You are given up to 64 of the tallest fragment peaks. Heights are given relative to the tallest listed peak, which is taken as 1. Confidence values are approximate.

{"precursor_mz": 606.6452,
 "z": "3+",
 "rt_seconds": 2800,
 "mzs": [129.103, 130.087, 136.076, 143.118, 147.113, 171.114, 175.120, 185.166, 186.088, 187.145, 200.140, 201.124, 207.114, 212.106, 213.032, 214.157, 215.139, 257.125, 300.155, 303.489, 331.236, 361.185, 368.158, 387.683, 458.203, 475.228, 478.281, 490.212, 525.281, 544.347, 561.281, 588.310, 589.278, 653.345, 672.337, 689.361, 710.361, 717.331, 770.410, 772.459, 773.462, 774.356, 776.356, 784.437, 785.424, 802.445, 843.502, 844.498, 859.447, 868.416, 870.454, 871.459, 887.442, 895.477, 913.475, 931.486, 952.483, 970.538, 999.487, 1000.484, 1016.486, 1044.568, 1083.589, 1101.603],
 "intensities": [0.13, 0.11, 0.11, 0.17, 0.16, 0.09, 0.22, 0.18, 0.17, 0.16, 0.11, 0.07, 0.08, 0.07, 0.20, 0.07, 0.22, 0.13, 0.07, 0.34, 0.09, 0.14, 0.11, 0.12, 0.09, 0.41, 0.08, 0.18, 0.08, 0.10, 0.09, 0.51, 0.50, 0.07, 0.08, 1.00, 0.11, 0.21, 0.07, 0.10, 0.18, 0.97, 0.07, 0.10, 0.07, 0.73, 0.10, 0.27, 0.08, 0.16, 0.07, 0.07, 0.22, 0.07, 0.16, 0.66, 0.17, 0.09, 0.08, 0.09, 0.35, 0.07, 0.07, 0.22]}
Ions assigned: 175.120 = y1 | 361.185 = y3 | 475.228 = y4 | 588.310 = y5 | 689.361 = y6 | 802.445 = y7 | 931.486 = y8 | 1044.568 = y9 | 1101.603 = y10 | 490.212 = b4 | 589.278 = b5 | 717.331 = b6 | 774.356 = b7 | 387.683 = b7++ | 887.442 = b8 | 1016.486 = b9 | 458.203 = y4-NH3 | 672.337 = y6-NH3 | 784.437 = y7-H2O | 785.424 = y7-NH3 | 913.475 = y8-H2O | 1083.589 = y10-H2O | 525.281 = b5-CH4SO | 710.361 = b7-CH4SO | 952.483 = b9-CH4SO | 561.281 = a5 | 859.447 = a8 | 143.118 = internal AV-CO | 171.114 = internal AV | 186.088 = internal QG | 187.145 = internal LT-CO | 215.139 = internal LT | 300.155 = internal GLE
Best candidate: M[+15.9949]RDAVQGLELTLNGER, 0.99
Modified residues: oxidation on M1
Calculated mass: 1816.9101 Da
Precursor mass error: +2.0 ppm
Bonds covered: 11 of 15
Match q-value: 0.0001
Protein match: DNA damage-binding protein 1 (pic, Q9XYZ5)

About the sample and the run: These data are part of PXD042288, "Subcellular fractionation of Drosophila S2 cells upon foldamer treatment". Material from Drosophila melanogaster was analysed. Cleaved with trypsin. The fragmentation method was HCD, and the measurements were made on Q Exactive HF.